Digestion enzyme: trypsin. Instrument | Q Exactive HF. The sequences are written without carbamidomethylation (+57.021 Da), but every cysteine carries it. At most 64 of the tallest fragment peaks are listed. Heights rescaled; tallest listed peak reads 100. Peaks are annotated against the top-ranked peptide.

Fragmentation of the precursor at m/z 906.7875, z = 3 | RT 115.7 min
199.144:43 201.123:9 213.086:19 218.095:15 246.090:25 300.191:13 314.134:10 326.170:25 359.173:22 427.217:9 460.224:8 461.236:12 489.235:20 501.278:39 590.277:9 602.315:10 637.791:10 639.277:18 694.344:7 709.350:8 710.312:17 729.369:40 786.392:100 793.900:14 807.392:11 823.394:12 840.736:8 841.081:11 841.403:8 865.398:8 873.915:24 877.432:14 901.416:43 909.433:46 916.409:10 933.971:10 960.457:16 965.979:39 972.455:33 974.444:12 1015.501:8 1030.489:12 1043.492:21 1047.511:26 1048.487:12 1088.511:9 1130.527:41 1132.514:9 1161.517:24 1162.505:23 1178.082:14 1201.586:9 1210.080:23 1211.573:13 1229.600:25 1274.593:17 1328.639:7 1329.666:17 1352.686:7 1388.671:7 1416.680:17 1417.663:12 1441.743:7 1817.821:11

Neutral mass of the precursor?
2717.341 Da = 3 × (m/z − 1.00728).

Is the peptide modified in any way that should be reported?
Yes. To be listed: oxidation on M22.

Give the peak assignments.
639.277 → y6
710.312 → y7 +A
823.394 → y8 +L
960.457 → y9 +H
1088.511 → y10 +Q
1201.586 → y11 +I
1329.666 → y13 +GA
1416.680 → y14 +S
793.900 → y16++ +GI
873.915 → y17++ +C
909.433 → y18++ +A
965.979 → y19++ +I
1047.511 → y20++ +Y
1210.080 → y23++ +PDL
199.144 → b2 +VV
300.191 → b3 +T
1352.686 → y14-CH4SO
865.398 → y17-NH3++
877.432 → y18-CH4SO++
933.971 → y19-CH4SO++
1015.501 → y20-CH4SO++
1178.082 → y23-CH4SO++
314.134 → TPD internal
326.170 → PDL internal
427.217 → TPDL internal
489.235 → PDLY internal
602.315 → PDLYI internal

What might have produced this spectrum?
VVTPDLYIACGISGAIQHLAGM[Oxidation]SNSK
Match confidence: 0.99
Runners-up: none close

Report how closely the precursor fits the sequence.
Theoretical m/z = 906.7912, thus error = -4.0 ppm.

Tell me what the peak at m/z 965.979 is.
The annotation at m/z 965.979 is y19++, which stands for the last 19 residues (IACGISGAIQHLAGMSNSK), charge 2+.

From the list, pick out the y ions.
y6, y7, y8, y9, y10, y11, y13, y14, y16, y17, y18, y19, y20 and y23.

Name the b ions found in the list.
b2 and b3.